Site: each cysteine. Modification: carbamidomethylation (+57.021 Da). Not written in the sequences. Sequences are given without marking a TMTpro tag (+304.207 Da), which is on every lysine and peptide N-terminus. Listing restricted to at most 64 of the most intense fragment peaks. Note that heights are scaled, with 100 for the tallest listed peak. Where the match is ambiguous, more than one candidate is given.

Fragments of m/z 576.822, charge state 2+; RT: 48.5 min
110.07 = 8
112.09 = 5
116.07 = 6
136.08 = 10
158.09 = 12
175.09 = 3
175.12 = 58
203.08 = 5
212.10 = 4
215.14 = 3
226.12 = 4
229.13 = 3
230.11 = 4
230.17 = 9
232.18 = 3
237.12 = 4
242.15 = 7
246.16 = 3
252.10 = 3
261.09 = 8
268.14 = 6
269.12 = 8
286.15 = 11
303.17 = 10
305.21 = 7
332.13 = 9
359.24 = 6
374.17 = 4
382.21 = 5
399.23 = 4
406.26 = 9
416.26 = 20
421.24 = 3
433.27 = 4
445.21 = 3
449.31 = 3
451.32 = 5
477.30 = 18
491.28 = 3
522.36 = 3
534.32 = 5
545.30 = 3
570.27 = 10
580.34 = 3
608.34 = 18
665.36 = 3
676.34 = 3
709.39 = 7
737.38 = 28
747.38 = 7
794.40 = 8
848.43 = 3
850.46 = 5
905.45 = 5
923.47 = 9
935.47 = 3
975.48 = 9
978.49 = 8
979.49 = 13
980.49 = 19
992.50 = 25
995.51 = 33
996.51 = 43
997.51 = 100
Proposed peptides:
1. TAMELQR (99%)
PTMs: only the fixed ones
Bonds covered: 6 of 6
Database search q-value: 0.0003
Protein: SWI/SNF-related matrix-associated actin-dependent regulator of chromatin subfamily A member 5 (Smarca5, Q91ZW3)
Taxon: Mus musculus
Observed mass: 1151.629 Da
Order not shown by the fragments: none
Peaks accounted for:
175.12,y1
737.38,b4
416.26,y3
477.30,b2
608.34,b3
158.09,y1-NH3
286.15,y2-NH3
303.17,y2
406.26,b1
332.13,internal AME
747.38,y6
305.21,cleaved tag
709.39,a4
112.09,immonium R-NH3
850.46,b5
374.17,internal MEL
399.23,y3-NH3
545.30,y4
445.21,internal AMEL
676.34,y5
449.31,a2
580.34,a3

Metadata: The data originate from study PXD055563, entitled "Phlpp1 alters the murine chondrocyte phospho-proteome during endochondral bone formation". The biological source of the sample is Mus musculus. Experimental condition: material: chondrocytes; extract: total protein (unenriched); fraction: 10. The enzyme used for digestion was trypsin. Measurements were performed with Orbitrap Fusion Lumos as the instrument.